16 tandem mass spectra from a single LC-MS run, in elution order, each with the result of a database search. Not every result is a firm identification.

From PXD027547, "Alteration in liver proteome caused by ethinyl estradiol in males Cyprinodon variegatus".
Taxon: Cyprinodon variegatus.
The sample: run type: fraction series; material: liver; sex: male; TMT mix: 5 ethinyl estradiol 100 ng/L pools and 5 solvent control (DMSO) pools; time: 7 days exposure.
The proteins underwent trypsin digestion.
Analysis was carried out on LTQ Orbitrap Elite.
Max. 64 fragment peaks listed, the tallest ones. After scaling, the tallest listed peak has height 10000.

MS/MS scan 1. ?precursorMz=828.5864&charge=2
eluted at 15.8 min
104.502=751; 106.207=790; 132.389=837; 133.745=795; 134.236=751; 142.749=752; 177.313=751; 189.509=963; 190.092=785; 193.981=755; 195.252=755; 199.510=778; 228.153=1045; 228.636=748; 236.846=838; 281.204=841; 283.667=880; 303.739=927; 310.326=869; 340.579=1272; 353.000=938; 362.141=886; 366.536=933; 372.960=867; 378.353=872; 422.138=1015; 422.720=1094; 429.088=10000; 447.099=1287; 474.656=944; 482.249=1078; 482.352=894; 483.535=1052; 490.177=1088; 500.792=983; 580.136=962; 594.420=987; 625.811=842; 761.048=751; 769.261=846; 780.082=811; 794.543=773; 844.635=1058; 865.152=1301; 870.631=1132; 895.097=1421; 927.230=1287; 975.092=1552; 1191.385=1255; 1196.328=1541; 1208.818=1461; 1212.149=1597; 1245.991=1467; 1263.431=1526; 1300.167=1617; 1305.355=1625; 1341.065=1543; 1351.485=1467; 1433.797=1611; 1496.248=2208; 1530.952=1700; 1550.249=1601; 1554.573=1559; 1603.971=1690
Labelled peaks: no assignments
Proposed peptide: unidentified

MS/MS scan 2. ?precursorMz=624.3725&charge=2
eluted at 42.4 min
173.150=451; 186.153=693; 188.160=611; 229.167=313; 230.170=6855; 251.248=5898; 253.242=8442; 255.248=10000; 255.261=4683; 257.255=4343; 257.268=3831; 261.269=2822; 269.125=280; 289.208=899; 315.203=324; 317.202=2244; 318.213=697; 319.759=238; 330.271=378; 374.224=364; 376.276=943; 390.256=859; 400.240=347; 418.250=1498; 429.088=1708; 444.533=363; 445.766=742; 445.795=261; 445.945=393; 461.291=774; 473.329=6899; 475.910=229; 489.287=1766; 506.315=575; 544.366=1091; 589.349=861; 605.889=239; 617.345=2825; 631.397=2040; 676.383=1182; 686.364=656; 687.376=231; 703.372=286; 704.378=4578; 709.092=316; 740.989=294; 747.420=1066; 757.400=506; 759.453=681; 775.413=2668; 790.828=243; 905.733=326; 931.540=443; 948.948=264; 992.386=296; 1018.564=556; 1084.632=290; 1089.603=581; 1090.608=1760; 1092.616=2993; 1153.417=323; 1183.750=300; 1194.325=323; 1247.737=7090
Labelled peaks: no assignments
Proposed peptide: unknown

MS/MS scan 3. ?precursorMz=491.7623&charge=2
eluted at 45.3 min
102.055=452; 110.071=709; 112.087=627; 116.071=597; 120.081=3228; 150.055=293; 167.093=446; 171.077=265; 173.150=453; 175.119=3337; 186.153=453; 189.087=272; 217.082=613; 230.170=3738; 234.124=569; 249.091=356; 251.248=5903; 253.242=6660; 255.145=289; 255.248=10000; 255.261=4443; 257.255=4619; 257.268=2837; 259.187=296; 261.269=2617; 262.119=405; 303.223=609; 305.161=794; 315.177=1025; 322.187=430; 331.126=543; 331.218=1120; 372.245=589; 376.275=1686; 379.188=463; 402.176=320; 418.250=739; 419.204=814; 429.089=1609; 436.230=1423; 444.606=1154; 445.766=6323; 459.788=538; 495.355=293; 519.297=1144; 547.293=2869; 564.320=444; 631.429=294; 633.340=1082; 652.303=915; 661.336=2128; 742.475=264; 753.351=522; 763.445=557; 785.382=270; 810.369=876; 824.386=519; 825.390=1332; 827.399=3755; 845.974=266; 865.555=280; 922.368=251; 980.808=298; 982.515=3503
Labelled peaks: no assignments
Proposed peptide: unidentified

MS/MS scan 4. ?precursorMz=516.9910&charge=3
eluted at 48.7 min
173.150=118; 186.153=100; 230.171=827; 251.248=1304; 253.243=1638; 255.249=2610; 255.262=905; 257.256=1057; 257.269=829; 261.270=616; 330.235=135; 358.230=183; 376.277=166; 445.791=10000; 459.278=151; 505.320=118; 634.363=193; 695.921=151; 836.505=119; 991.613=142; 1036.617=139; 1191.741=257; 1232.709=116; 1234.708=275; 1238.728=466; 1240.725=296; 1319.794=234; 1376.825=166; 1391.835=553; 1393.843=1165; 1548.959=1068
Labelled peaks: 376.277 y1 +K(+229.16); 505.320 y2 +E; 634.363 y3 +E; 1191.741 y6 +TVK(+229.16); 358.230 b1 +(+229.16)-Q; 459.278 b2 +T; 330.235 a1; 1548.959 prec; 230.171 cleaved tag
Proposed peptide: (+229.16)-QTVK(+229.16)EEK(+229.16)
Est. probability: 0.90
Formula: C60[13C]12H124N13[15N]3O20
Error: +1.3 ppm
Share of listed intensity explained: 12%
Organism: Cyprinodon variegatus

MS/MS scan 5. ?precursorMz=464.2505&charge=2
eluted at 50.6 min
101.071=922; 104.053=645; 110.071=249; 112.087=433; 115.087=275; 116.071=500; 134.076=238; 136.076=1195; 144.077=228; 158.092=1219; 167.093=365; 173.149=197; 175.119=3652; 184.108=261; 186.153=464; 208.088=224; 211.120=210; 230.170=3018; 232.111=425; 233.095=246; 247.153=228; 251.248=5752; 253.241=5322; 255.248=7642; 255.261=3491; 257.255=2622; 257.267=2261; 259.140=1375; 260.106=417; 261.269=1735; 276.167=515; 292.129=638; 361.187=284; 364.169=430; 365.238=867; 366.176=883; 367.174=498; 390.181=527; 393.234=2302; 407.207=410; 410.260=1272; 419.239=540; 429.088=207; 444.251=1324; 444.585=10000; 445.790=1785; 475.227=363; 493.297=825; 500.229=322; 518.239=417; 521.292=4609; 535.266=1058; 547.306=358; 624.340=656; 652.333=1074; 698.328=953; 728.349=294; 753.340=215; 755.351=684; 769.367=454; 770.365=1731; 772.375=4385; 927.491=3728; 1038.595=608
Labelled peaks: no assignments
Proposed peptide: unknown

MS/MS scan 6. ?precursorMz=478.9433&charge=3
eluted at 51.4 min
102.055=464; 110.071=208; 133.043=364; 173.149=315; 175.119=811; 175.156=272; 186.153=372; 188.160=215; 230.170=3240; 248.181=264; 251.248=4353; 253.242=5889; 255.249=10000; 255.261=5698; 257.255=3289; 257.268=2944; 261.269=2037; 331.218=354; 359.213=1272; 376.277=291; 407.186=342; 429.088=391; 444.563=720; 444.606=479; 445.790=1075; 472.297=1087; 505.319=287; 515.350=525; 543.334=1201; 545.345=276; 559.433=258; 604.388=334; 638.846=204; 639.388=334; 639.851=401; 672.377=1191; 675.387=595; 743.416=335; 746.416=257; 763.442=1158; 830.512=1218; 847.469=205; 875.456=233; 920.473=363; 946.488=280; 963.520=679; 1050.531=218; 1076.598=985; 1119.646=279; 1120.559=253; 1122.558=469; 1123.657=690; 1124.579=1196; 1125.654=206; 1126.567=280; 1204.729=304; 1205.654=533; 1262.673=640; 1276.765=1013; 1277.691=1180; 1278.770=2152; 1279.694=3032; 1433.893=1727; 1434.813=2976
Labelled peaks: 376.277 y1 +K(+229.16); 505.319 y2 +E; 963.520 y6; 1076.598 y7 +L; 359.213 b1 +(+229.16)-E; 472.297 b2 +L; 543.334 b3 +A; 875.456 y5-17; 946.488 y6-17; 331.218 a1; 1434.813 prec; 102.055 imm. E; 230.170 cleaved tag
Proposed peptide: (+229.16)-ELAQQMEK(+229.16)
Est. probability: 0.30
Alternatives: other [0.70]

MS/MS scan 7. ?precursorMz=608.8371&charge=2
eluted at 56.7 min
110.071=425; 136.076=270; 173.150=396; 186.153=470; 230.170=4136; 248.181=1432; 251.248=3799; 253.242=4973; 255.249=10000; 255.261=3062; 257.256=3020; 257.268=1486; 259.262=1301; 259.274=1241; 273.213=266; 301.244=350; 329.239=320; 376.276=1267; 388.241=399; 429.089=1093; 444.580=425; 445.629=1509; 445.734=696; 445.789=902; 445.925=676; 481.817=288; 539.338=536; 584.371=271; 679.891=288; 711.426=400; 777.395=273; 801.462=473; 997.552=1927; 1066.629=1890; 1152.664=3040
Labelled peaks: no assignments
Proposed peptide: unidentified

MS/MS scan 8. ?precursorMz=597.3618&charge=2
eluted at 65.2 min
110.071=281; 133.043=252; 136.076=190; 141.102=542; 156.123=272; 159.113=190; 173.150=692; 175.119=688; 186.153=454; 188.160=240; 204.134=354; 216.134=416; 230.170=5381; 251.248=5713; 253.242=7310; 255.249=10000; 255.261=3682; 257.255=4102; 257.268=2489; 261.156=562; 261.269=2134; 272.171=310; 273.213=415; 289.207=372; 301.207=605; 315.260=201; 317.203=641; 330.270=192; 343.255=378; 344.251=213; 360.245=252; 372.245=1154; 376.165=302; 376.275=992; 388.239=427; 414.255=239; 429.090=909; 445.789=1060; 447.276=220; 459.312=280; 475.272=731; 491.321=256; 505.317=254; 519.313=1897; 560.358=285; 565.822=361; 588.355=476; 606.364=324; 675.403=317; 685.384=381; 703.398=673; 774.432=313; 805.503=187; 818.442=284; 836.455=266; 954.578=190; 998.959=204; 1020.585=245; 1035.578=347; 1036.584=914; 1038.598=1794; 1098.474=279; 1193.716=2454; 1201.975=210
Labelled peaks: 376.275 y1 +K(+229.16); 505.317 y2 +E; 606.364 y3 +T; 317.203 b1 +(+229.16)-S; 388.239 b2 +A; 475.272 b3 +S; 588.355 b4 +L; 818.442 b6 +TE; 289.207 a1; 360.245 a2; 447.276 a3; 560.358 a4; 1193.716 prec; 230.170 cleaved tag
Proposed peptide: (+229.16)-SASLTEK(+229.16)
Est. probability: 0.65
Alternatives: other [0.35]

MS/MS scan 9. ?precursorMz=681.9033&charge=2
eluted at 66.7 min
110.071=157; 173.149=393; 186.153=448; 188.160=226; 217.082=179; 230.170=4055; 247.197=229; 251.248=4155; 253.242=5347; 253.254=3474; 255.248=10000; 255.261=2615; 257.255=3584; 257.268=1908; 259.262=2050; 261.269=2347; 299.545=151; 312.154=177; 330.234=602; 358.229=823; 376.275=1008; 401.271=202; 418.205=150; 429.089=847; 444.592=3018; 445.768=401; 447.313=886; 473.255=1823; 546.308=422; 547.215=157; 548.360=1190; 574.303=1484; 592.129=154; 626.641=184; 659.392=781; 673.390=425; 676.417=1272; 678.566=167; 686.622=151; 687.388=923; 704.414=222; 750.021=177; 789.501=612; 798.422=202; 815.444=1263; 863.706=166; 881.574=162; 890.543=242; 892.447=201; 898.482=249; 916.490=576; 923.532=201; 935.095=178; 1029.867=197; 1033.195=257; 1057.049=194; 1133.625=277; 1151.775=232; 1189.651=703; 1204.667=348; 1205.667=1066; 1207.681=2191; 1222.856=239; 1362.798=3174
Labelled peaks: 376.275 y1 +K(+229.16); 447.313 y2 +A; 548.360 y3 +T; 676.417 y4 +Q; 789.501 y5 +L; 890.543 y6 +T; 358.229 b1 +(+229.16)-Q; 473.255 b2 +D; 574.303 b3 +T; 687.388 b4 +L; 815.444 b5 +Q; 916.490 b6 +T; 659.392 y4-17; 798.422 b5-17; 898.482 b6-18; 330.234 a1; 546.308 a3; 673.390 prec-17^2; 1362.798 prec; 230.170 cleaved tag
Proposed peptide: (+229.16)-QDTLQTAK(+229.16)
Est. probability: 0.98
Formula: C53[13C]8H105N13[15N]2O19
Error: +0.0 ppm
Share of listed intensity explained: 31%
Organism: Cyprinodon variegatus

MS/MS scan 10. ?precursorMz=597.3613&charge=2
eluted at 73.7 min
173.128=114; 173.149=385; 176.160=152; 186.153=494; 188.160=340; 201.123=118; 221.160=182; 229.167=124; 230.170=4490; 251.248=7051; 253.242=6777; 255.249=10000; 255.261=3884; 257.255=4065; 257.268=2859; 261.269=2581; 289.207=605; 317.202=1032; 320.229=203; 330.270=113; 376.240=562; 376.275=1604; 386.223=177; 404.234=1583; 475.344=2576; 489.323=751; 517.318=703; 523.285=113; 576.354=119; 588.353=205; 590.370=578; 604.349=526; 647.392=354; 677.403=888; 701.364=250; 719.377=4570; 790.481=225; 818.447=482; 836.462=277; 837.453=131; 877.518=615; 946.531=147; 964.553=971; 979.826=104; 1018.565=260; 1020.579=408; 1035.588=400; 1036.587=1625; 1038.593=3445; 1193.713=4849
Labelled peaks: 376.275 y1 +K(+229.16); 475.344 y2 +V; 590.370 y3 +D; 677.403 y4 +S; 790.481 y5 +L; 877.518 y6 +S; 317.202 b1 +(+229.16)-S; 404.234 b2 +S; 517.318 b3 +L; 604.349 b4 +S; 719.377 b5 +D; 818.447 b6 +V; 386.223 b2-18; 701.364 b5-18; 289.207 a1; 376.240 a2; 489.323 a3; 576.354 a4; 588.353 prec-18^2; 1193.713 prec; 230.170 cleaved tag
Proposed peptide: (+229.16)-SSLSDVK(+229.16)
Est. probability: 0.45
Alternatives: (+229.16)-SSISDVK(+229.16) [0.45]
The sequence fits with Ile and with Leu.

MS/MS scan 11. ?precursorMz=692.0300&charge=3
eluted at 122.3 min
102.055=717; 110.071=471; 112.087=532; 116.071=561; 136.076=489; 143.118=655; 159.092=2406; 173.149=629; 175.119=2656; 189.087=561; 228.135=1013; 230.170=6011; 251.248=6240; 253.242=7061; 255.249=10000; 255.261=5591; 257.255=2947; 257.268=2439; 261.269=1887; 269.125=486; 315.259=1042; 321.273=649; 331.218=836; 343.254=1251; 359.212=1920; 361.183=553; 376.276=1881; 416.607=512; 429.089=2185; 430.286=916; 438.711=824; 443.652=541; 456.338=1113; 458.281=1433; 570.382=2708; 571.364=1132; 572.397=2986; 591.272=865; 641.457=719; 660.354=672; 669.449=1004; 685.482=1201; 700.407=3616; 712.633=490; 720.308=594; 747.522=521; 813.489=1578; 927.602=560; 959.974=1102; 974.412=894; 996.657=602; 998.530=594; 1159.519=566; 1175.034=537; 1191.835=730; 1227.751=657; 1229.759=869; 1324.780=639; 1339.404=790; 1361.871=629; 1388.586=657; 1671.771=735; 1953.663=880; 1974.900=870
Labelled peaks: 175.119 y1 +R; 361.183 y3 +GE; 591.272 y5 +TE; 438.711 y7^2 +RE; 343.254 b1 +(+229.16)-I; 456.338 b2 +L; 570.382 b3 +N; 669.449 b4 +V; 974.412 y8-17; 315.259 a1; 641.457 a4; 102.055 imm. E; 112.087 imm. R-17; 159.092 imm. W; 230.170 cleaved tag
Proposed peptide: (+229.16)-ILNVWEVDRETEGER
Est. probability: 0.98
Formula: C87[13C]4H145N24[15N]O30
Error: -0.6 ppm
Share of listed intensity explained: 23%
Organism: Cyprinodon variegatus

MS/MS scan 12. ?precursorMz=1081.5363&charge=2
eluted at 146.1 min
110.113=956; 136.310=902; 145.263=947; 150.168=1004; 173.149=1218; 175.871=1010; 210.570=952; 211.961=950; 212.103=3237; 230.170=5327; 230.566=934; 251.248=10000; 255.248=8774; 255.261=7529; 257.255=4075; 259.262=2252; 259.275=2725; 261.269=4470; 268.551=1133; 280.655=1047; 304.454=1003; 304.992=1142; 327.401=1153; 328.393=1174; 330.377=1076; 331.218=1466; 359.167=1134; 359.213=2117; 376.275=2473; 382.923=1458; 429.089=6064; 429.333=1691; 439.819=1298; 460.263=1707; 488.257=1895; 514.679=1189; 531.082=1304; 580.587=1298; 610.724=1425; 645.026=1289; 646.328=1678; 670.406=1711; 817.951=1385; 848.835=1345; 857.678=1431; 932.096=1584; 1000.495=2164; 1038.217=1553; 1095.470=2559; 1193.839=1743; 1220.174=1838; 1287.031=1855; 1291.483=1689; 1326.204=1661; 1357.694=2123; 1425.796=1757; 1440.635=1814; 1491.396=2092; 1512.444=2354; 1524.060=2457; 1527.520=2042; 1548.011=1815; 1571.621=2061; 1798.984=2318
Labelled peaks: 376.275 y1 +K(+229.16); 670.406 y3 +FF; 359.213 b1 +(+229.16)-E; 488.257 b2 +E; 646.328 b4 +GT; 1095.470 b8; 331.218 a1; 460.263 a2; 230.170 cleaved tag
Proposed peptide: (+229.16)-EEGTYNGDPNWFFK(+229.16)
Est. probability: 0.55
Alternatives: other [0.45]

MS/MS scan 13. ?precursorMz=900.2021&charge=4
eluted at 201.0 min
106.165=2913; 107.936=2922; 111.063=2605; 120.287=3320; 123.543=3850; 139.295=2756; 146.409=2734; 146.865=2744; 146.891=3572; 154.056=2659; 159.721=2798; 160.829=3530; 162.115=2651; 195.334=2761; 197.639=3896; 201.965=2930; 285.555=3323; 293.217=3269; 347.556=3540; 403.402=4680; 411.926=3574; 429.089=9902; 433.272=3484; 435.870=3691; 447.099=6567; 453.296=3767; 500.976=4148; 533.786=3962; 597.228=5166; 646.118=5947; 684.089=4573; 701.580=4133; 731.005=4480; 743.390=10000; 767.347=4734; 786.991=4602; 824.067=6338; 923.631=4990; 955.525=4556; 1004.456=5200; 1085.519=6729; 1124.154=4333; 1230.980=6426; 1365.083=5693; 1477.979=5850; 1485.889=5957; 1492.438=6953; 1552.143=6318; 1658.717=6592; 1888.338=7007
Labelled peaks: 1085.519 y10; 743.390 b6; 955.525 b8 +VL
Proposed peptide: (+229.16)-GNLGDGVLIGMSNMEQLQQNLAAAEEGPLDQR
Est. probability: 0.60
Alternatives: other [0.40]

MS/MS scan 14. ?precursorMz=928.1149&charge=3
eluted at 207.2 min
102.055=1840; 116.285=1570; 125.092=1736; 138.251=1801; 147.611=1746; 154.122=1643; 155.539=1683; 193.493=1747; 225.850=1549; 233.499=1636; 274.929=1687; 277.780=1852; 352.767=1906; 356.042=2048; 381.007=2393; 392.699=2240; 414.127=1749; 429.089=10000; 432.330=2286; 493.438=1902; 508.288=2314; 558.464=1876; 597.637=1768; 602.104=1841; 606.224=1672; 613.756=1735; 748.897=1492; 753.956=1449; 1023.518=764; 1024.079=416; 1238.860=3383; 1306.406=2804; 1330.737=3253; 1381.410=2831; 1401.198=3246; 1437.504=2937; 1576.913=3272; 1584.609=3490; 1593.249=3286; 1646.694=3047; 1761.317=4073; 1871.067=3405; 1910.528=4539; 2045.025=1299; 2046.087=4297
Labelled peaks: no assignments
Proposed peptide: no peptide assigned

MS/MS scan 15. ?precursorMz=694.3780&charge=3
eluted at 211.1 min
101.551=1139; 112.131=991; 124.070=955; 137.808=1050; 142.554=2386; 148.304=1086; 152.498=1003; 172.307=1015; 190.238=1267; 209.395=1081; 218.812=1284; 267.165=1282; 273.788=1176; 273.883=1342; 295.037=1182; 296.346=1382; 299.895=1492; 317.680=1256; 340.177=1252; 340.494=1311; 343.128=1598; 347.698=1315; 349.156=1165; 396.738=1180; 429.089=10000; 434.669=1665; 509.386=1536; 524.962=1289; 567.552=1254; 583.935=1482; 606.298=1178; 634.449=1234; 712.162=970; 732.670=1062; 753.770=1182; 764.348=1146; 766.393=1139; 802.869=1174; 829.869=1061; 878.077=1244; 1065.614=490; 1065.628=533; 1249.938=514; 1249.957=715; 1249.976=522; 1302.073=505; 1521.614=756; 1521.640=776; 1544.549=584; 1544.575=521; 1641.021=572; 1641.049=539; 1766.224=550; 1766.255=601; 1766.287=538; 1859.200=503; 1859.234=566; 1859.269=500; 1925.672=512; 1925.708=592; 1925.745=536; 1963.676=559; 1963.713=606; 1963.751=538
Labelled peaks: no assignments
Proposed peptide: none found

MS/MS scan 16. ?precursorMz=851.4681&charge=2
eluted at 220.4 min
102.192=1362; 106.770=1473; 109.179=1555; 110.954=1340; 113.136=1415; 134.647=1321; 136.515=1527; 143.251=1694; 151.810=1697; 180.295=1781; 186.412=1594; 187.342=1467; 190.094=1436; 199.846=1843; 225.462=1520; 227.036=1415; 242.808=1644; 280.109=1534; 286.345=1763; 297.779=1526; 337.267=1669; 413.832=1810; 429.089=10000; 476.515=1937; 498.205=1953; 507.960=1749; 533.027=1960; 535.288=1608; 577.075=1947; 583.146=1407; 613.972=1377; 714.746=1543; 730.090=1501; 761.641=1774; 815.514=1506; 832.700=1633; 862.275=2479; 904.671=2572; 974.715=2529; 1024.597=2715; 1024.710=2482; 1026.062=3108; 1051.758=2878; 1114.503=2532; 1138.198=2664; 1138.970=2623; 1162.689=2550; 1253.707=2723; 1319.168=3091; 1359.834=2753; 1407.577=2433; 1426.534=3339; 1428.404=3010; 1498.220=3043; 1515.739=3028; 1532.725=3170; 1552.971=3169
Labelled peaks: no assignments
Proposed peptide: none found